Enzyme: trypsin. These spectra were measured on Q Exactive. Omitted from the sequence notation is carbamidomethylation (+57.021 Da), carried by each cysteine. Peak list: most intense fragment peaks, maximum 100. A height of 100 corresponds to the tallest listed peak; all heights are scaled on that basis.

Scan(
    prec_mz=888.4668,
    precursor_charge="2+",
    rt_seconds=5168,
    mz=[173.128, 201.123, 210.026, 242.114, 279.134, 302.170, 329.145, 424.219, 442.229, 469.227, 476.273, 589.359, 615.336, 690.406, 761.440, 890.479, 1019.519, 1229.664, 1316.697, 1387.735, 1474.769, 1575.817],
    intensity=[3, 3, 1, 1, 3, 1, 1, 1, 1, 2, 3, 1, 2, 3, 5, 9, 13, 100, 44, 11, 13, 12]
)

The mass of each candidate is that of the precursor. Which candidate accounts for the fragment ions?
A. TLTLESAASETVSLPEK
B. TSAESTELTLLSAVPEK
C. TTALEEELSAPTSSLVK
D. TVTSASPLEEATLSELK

Select D (TVTSASPLEEATLSELK). Matched b and y ion counts: 0 for A, 0 for B, 0 for C and 14 for D.

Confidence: 99%
Ion assignments:
173.128	a2+
201.123	b2+
302.170	b3+
442.229	b5-H2O+
469.227	int. PLEE
476.273	y4+
589.359	y5+
615.336	y11++
690.406	y6+
761.440	y7+
890.479	y8+
1019.519	y9+
1229.664	y11+
1316.697	y12+
1387.735	y13+
1474.769	y14+
1575.817	y15+